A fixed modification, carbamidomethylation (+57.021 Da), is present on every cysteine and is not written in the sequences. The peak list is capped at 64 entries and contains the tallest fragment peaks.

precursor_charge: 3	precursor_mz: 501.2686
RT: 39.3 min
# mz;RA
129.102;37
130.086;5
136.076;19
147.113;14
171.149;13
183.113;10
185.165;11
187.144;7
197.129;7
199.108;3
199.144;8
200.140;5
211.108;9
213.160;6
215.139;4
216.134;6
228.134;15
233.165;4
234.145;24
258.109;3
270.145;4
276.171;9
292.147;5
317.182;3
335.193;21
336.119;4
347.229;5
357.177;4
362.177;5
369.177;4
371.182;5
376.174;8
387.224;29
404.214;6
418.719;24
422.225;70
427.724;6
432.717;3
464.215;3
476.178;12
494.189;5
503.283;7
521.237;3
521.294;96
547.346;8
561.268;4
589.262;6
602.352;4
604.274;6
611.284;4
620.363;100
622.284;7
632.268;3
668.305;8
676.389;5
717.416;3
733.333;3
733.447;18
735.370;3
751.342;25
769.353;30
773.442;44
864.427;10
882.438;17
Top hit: ITM[Oxidation]M[Oxidation]LELLKYSK - highly likely
Elemental formula: C67H116N14O20S2
Matched intensity: 23%
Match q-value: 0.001
Protein match: histidine kinase (SMUL_2906, A0AA86E3S7)
Order not fixed by the main ion series: I1-T2, M4-L5, L8-K9
Peak identities: 147.113 = y1+ | 234.145 = y2+ | 199.108 = y3++ | 215.139 = b2+ | 362.177 = b3+ | 622.284 = b5+ | 751.342 = b6+ | 864.427 = b7+ | 129.102 = y1-H2O+ | 130.086 = y1-NH3+ | 216.134 = y2-H2O+ | 733.447 = y6-H2O+ | 197.129 = b2-H2O+ | 604.274 = b5-H2O+ | 733.333 = b6-H2O+ | 187.144 = a2+ | 136.076 = immonium Y

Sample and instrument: Species in the dataset: Sulfurospirillum multivorans and Sulfurospirillum cavolei NBRC 109482. Experimental condition: material: cells; extract: crude extract, short SDS gel cleanup. Proteins were subjected to digestion with trypsin. Spectra were recorded on Orbitrap Fusion using HCD fragmentation.